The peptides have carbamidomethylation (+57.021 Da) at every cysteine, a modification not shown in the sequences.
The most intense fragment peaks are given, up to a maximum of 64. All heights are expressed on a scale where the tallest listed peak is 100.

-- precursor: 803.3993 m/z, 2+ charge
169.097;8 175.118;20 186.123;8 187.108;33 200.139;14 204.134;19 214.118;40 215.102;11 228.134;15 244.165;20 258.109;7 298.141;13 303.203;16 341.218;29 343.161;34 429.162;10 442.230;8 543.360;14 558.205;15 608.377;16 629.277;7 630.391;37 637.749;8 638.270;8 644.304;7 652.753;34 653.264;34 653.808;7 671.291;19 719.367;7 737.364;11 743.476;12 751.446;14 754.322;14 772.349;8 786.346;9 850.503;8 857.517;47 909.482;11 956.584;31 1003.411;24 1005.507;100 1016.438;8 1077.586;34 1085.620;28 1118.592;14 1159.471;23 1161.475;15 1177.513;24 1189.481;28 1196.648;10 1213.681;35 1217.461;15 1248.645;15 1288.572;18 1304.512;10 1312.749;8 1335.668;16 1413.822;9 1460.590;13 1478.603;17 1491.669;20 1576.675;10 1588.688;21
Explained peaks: y8+ (1005.507), y1+ (175.118), y9+ (1118.592)
Assignment: GDVSELPTWIAFDR, 60%; alternatively none of these, 40%
Likely interfering peptide: VNIPSDEELTVQEVNLSGVVLR, 3+, precursor 804.10. Ions: b2+ (214.118), y5+ (543.360), y6+ (630.391), y7+ (743.476), y8+ (857.517), y9+ (956.584)

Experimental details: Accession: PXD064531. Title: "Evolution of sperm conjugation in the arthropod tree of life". Sample details: organism: Cuerna striata; material: spermatostyles (pooled from several males); extract: SDS-PAGE gel slice, in-gel tryptic digest; fraction: gel slice 2. Cleavage enzyme: trypsin. Spectrometer: Orbitrap Fusion Lumos.